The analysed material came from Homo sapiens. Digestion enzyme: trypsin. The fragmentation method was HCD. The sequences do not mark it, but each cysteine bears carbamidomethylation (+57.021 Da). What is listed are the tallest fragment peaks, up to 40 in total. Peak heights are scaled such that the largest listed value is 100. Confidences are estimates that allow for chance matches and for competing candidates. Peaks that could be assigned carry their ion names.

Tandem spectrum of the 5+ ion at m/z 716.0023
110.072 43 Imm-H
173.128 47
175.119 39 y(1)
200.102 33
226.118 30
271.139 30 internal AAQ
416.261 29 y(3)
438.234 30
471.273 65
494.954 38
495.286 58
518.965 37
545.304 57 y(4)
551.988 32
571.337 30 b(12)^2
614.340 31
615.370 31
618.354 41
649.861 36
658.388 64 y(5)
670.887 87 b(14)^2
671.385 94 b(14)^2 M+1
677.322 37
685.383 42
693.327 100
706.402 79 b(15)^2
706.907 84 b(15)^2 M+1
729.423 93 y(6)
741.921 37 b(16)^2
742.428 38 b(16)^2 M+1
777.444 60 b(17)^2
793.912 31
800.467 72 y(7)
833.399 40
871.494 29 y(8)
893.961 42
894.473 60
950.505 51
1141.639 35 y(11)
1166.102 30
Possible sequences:
* LPVSLAGHPVVAAQAAAVQAAAAQAAVAAQAAALEQLR via the M+1 peak (prob. 90%)
Mods: none | Chemical formula: C157H264N48O47 | Protein match: AT-rich interactive domain-containing protein 3A (ARID3A, Q99856) | Residues: 413-450 | Protein's organism: Homo sapiens | Measured neutral mass: 3574.975 Da (M+1 peak) | Residues whose order the peaks leave open: L1-A12, A13-Q14, V18-V27, A28-Q30, Q36-L37